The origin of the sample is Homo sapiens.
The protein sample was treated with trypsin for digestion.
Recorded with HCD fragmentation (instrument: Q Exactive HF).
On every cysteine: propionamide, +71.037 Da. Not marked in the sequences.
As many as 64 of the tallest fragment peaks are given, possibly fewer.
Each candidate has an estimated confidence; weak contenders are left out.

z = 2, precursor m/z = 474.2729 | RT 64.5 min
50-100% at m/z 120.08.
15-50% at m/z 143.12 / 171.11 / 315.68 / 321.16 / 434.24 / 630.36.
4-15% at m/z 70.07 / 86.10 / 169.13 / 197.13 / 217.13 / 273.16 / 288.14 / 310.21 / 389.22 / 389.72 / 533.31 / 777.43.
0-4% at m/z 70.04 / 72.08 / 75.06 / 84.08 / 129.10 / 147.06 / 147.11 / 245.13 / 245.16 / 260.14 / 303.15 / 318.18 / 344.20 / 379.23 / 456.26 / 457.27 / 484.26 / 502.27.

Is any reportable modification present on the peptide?
No modifications to list.

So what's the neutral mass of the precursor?
M = (m/z − 1.00728) × 2 = 946.531 Da.

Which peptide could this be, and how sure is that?
GIFPVLCK 99%

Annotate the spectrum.
120.08	imm(F)
143.12	a2
630.36	y5
315.68	y5^2
321.16	y2
171.11	b2
434.24	y3
70.07	imm(P)
533.31	y4
197.13	int(PV)
86.10	imm(L/I)
169.13	int(PV-CO)
777.43	y6
389.22	y6^2
310.21	int(PVL)
288.14	int(LC)
217.13	int(FP-CO)
484.26	int(PVLC)
147.11	y1
245.13	int(FP)
260.14	int(LC-CO)
344.20	int(FPV)
129.10	y1-H2O
303.15	y2-H2O
318.18	b3
72.08	imm(V)
84.08	imm(K-NH3)

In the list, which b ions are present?
b2 and b3.

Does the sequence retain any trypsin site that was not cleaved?
No missed cleavages.